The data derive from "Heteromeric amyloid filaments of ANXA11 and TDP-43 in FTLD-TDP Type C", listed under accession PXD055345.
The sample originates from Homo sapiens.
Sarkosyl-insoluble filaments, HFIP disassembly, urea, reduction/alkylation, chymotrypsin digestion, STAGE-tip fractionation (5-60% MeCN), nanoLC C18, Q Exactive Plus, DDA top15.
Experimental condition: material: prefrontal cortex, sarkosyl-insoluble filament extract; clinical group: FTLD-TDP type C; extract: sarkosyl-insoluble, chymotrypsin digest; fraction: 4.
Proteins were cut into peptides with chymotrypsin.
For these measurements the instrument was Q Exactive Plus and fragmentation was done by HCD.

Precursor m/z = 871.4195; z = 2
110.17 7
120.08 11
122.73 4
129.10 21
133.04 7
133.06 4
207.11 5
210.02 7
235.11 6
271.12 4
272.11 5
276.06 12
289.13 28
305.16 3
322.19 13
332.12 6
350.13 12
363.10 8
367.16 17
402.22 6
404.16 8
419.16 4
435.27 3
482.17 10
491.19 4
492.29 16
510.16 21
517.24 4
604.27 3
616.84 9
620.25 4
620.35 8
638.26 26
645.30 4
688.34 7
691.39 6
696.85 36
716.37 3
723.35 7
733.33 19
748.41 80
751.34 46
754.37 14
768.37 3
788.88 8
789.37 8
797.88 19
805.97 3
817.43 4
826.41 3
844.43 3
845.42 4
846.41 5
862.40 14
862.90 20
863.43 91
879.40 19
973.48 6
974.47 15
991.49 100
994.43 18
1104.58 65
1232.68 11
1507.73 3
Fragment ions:
322.19	y(2) +RF
435.27	y(3) +I
492.29	y(4) +G
620.35	y(5) +Q
691.39	y(6) +A
748.41	y(7) +G
863.43	y(8) +N(+0.98)
991.49	y(9) +Q
1104.58	y(10) +I
1232.68	y(11) +K
616.84	y(11)²⁺
696.85	y(12)²⁺ +C(+57.02)
1507.73	y(13) +D
754.37	y(13)²⁺
797.88	y(14)²⁺ +S
235.11	b(2) +FS
350.13	b(3) +D
510.16	b(4) +C(+57.02)
638.26	b(5) +K
751.34	b(6) +I
879.40	b(7) +Q
994.43	b(8) +N(+0.98)
788.88	b(14)²⁺
305.16	y(2)-NH3
846.41	y(8)-NH3
974.47	y(9)-NH3
688.34	y(12)-NH3²⁺
789.37	y(14)-NH3²⁺
332.12	b(3)-H2O
620.25	b(5)-H2O
733.33	b(6)-H2O
207.11	a(2)
482.17	a(4)
723.35	a(6)
862.90	precursor-NH3²⁺
276.06	int. DC(+57.02)
289.13	int. C(+57.02)K
363.10	int. SDC(+57.02)
402.22	int. C(+57.02)KI
404.16	int. DC(+57.02)K
491.19	int. SDC(+57.02)K
517.24	int. DC(+57.02)KI
120.08	F immonium
133.04	C(cam) immonium
Ranked matches: {"FSDC(+57.02)KIQN(+0.98)GAQGIRF": 0.99}
PTMs: carbamidomethylation on C4 and deamidation on N8
Chemical formula: C75H116N22O24S
Precursor error: -0.5 ppm
Matched intensity: 87%
Bonds covered: 14 of 14
From protein: Heterogeneous nuclear ribonucleoprotein H (HNRNPH1, P31943)
Taxon: Homo sapiens
Neutral mass: 1740.824 Da
Order not fixed by the main ion series: none